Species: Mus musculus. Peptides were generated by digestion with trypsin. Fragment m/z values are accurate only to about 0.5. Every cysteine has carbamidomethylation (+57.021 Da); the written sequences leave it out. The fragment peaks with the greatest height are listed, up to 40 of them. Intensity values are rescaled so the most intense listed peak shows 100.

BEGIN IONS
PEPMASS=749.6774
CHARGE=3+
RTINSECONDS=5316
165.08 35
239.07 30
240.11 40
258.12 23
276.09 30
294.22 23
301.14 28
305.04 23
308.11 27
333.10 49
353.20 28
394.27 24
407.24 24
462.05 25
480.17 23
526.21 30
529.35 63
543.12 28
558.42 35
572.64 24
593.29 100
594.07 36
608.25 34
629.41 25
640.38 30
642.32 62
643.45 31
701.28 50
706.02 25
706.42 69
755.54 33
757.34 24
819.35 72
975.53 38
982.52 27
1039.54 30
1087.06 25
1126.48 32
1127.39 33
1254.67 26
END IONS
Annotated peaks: b2-H2O 239.07, y4++ or b2-NH3 240.11, y2-H2O 276.09, y2 294.22, b5 558.42, y5 593.29, b12-H2O++ 706.02, y6 706.42, y7 819.35, y8 982.52, y9 1039.54, y10 1126.48, y11 1254.67
Best hit: QKEN(deam)GCFQQSGYLLNNAM(ox)K
Match confidence: very likely
Elemental formula: C94H147N27O33S2
Theoretical neutral mass: 2246.0096 Da
Share of listed intensity explained: 38%
Bonds covered: 9 of 18
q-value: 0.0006